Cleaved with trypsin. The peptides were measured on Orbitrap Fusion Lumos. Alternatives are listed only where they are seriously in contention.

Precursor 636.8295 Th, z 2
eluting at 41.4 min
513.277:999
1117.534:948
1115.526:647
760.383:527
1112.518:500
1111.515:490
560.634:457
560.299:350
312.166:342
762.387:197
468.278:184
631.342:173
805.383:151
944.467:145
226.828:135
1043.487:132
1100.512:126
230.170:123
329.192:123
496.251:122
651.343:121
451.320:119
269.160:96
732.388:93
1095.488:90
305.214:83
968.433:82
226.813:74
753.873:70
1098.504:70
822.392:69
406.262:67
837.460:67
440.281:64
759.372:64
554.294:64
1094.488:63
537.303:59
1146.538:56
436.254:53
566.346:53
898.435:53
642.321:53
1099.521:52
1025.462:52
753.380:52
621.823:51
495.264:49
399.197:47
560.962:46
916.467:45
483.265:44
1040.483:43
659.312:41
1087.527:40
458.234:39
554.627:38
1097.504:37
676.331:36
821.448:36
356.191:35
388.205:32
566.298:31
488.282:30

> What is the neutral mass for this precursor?
1271.644 Da = 2 × (m/z − 1.00728).

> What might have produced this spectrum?
1. (tmtpro)-YYEPSPGR (good)

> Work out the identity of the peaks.
y3+ 329.192 | y5+ 513.277 | y6+ 642.321 | y7+ 805.383 | b1+ 468.278 | b2+ 631.342 | b3+ 760.383 | b5+ 944.467 | y3-NH3+ 312.166 | y4-NH3+ 399.197 | y5-H2O+ 495.264 | y5-NH3+ 496.251 | a1+ 440.281 | a3+ 732.388 | a5+ 916.467 | intact tag 305.214

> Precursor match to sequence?
theoretical_mz=636.8308; error=-2.1 ppm.

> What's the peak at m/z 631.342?
For m/z 631.342, the assignment is b2+: the first 2 residues (YY), charge 1+.

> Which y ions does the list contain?
y3, y5, y6 and y7.